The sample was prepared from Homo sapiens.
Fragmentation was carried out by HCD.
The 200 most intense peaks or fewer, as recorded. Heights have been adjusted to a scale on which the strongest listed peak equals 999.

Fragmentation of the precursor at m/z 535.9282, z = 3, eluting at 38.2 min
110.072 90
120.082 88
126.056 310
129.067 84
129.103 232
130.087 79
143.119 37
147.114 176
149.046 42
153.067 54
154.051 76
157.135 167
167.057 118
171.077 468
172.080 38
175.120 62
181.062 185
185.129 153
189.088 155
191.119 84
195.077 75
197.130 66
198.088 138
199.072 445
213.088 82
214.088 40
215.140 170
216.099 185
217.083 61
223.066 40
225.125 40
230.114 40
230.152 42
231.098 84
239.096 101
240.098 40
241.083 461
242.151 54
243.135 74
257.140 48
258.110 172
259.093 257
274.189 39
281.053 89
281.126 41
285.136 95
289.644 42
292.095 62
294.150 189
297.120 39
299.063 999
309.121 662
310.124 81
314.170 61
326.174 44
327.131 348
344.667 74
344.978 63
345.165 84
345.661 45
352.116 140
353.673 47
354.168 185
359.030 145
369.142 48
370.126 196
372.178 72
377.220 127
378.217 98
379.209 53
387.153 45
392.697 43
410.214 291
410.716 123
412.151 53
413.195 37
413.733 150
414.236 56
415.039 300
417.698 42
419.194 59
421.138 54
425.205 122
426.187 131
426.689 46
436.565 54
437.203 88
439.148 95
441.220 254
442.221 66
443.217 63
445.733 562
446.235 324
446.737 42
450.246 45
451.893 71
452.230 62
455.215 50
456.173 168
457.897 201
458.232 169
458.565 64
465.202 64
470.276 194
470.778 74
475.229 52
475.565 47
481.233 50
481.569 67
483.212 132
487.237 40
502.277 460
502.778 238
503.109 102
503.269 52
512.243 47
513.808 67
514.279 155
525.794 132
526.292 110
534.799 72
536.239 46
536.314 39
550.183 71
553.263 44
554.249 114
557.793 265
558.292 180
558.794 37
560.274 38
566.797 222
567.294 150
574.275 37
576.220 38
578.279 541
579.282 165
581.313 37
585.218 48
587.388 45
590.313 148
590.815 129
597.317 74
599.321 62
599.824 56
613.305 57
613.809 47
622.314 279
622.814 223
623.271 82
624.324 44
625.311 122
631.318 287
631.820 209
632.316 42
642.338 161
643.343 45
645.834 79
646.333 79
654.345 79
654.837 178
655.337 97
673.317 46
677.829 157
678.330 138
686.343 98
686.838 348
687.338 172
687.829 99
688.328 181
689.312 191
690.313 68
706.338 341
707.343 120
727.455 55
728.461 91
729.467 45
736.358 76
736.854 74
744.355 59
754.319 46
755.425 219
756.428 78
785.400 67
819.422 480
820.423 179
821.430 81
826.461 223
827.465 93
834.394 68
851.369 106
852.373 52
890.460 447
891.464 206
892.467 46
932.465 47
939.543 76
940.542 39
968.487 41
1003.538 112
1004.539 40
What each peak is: 147.114: y1+ +K | 294.150: y2+ +M(+15.99) | 441.220: y3+ +F | 578.279: y4+ +H | 289.644: y4++ | 706.338: y5+ +Q | 353.673: y5++ | 819.422: y6+ +L | 410.214: y6++ | 890.460: y7+ +A | 445.733: y7++ | 1003.538: y8+ +L | 502.277: y8++ | 566.797: y9++ +E | 631.318: y10++ +E | 217.083: b2+ +ES | 129.103: y1-H2O+ | 130.087: y1-NH3+ | 230.152: y2-CH4SO+ | 377.220: y3-CH4SO+ | 514.279: y4-CH4SO+ | 281.126: y4-NH3++ | 642.338: y5-CH4SO+ | 689.312: y5-NH3+ | 755.425: y6-CH4SO+ | 378.217: y6-CH4SO++ | 826.461: y7-CH4SO+ | 413.733: y7-CH4SO++ | 939.543: y8-CH4SO+ | 470.276: y8-CH4SO++ | 534.799: y9-CH4SO++ | 557.793: y9-H2O++ | 599.321: y10-CH4SO++ | 622.314: y10-H2O++ | 686.343: y11-H2O++ | 686.838: y11-NH3++ | 199.072: b2-H2O+ | 327.131: b3-H2O+ | 456.173: b4-H2O+ | 585.218: b5-H2O+ | 574.275: b10-H2O++ | 189.088: a2+ | 314.170: int. ELA | 354.168: int. EEL-H2O | 369.142: int. QEE-H2O | 372.178: int. EEL | 379.209: int. LQH | 387.153: int. QEE | 413.195: int. QHF | 443.217: int. EELA | 450.246: int. ALQH | 110.072: imm. H | 120.082: imm. F | 410.716: y6++ isotope | 414.236: y7-CH4SO++ isotope | 442.221: y3+ isotope | 446.235: y7++ isotope | 446.737: y7++ 2nd isotope | 470.778: y8-CH4SO++ isotope | 502.778: y8++ isotope | 558.292: y9-H2O++ isotope | 558.794: y9-H2O++ 2nd isotope | 567.294: y9++ isotope | 579.282: y4+ isotope | 599.824: y10-CH4SO++ isotope | 622.814: y10-H2O++ isotope | 631.820: y10++ isotope | 632.316: y10++ 2nd isotope | 643.343: y5-CH4SO+ isotope | 687.338: y11-NH3++ isotope | 690.313: y5-NH3+ isotope | 707.343: y5+ isotope | 756.428: y6-CH4SO+ isotope | 820.423: y6+ isotope | 821.430: y6+ 2nd isotope | 827.465: y7-CH4SO+ isotope | 891.464: y7+ isotope | 892.467: y7+ 2nd isotope | 940.542: y8-CH4SO+ isotope | 1004.539: y8+ isotope
Hits:
* ESQEELALQHFM(+15.99)K [near certain, 99%]
Modified residues: oxidation on M12
Formula: C69H108N18O24S
Monoisotopic mass: 1604.7505 Da
Intensity explained: 50%
Source protein: TNF receptor-associated factor 1 (TRAF1, Q13077)
Species: Homo sapiens
Residues whose order the peaks leave open: E1-S2